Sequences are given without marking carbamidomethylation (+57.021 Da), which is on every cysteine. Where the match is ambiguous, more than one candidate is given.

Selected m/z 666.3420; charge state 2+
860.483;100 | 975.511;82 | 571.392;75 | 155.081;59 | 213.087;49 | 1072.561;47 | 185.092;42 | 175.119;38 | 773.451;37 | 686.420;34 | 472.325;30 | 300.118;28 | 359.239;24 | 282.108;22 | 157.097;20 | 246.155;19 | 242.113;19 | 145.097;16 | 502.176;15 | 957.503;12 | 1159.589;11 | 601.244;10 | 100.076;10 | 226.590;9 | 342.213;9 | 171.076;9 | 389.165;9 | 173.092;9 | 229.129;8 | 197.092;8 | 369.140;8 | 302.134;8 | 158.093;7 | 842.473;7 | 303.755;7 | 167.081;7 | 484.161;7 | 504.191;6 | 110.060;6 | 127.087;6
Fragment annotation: [(145.10, "a2"), (155.08, "b2-H2O"), (157.10, "internal-SP-CO"), (158.09, "y1-NH3"), (167.08, "internal-SP-H2O"), (173.09, "b2"), (175.12, "y1"), (185.09, "internal-SP"), (213.09, "internal-PD"), (229.13, "y2-NH3"), (242.11, "b3-H2O"), (246.16, "y2"), (282.11, "internal-SPD-H2O"), (300.12, "internal-SPD"), (302.13, "internal-SDV"), (342.21, "y3-NH3"), (359.24, "y3"), (389.17, "internal-SSDV"), (472.33, "y4"), (502.18, "internal-PDSSD"), (571.39, "y5"), (601.24, "internal-PDSSDV"), (686.42, "y6"), (773.45, "y7"), (842.47, "y8-H2O"), (860.48, "y8"), (957.50, "y9-H2O"), (975.51, "y9"), (1072.56, "y10"), (1159.59, "y11")]
Proposed peptides:
#1 ATSPDSSDVIIAR | firm, 99%
Chemical formula: C55H94N16O22
Monoisotopic mass: 1330.6729 Da
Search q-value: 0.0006
Residues whose order the peaks leave open: A1-T2

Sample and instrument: Species sampled: Drosophila melanogaster. Experimental condition: extract: affinity pull-down. The sample was digested using trypsin. Recorded with HCD fragmentation (instrument: Q Exactive).